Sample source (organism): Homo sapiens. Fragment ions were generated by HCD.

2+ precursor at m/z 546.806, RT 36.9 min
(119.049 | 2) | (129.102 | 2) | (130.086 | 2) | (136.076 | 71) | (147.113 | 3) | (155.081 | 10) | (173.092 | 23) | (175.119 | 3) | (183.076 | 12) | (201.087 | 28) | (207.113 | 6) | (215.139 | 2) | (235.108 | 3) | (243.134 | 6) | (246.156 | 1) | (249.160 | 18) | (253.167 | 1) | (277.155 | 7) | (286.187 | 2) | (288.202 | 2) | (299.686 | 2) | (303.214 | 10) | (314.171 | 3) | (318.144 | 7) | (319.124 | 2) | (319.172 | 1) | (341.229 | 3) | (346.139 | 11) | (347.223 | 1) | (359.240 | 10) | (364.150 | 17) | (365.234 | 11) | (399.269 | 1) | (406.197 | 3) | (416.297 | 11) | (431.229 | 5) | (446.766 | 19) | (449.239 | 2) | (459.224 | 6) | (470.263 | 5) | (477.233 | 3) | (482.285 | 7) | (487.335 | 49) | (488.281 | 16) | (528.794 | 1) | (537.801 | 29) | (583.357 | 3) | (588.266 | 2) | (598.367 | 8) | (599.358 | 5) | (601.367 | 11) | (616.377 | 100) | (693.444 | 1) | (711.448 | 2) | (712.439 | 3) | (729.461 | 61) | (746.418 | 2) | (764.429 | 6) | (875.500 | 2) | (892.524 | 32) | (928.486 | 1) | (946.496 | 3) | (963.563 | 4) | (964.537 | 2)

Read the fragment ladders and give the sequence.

The precursor is at m/z 546.806, its charge is 2+, and its neutral mass is 1091.597 Da.

y series from the C-terminal end, starting value H2O + H+ (19.018):
y1 147.113: +128.095 = K
y2 303.214: +156.101 = R
y3 416.297: +113.083 = L/I
y4 487.335: +71.038 = A
y5 616.377: +129.042 = E
y6 729.461: +113.084 = L/I
y7 892.524: +163.063 = Y
y8 963.563: +71.039 = A
What is left from the last y ion to MH+: 129.04 = E

Here is the b series, read from the N-terminus and starting from a proton (1.007):
b2 201.087: +200.080 = a gap (could be A + E, in either order)
b3 364.150: +163.063 = Y
b4 477.233: +113.083 = L/I
b 946.496: +469.263 = a gap, not read here
Delta mass, final b ion to full peptide (MH+ minus water): 128.10 = K

Answer: the peptide is EAYLEAIRK, with calculated mass 1091.598 Da. Caveat: nothing in these steps tells L from I.

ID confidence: 99%
Peak identities: [(147.113, "y1"), (303.214, "y2"), (416.297, "y3"), (487.335, "y4"), (616.377, "y5"), (729.461, "y6"), (365.234, "y6++"), (892.524, "y7"), (446.766, "y7++"), (963.563, "y8"), (482.285, "y8++"), (201.087, "b2"), (364.150, "b3"), (477.233, "b4"), (946.496, "b8"), (129.102, "y1-H2O"), (130.086, "y1-NH3"), (286.187, "y2-NH3"), (399.269, "y3-NH3"), (598.367, "y5-H2O"), (299.686, "y5-H2O++"), (711.448, "y6-H2O"), (712.439, "y6-NH3"), (875.500, "y7-NH3"), (183.076, "b2-H2O"), (346.139, "b3-H2O"), (459.224, "b4-H2O"), (588.266, "b5-H2O"), (928.486, "b8-H2O"), (173.092, "a2"), (449.239, "a4"), (537.801, "parent-H2O++"), (207.113, "int(AY-CO)"), (215.139, "int(LE-CO)"), (235.108, "int(AY)"), (243.134, "int(LE)"), (249.160, "int(YL-CO)"), (277.155, "int(YL)"), (314.171, "int(LEA)"), (341.229, "int(AIR)"), (406.197, "int(YLE)"), (136.076, "imm. Y")]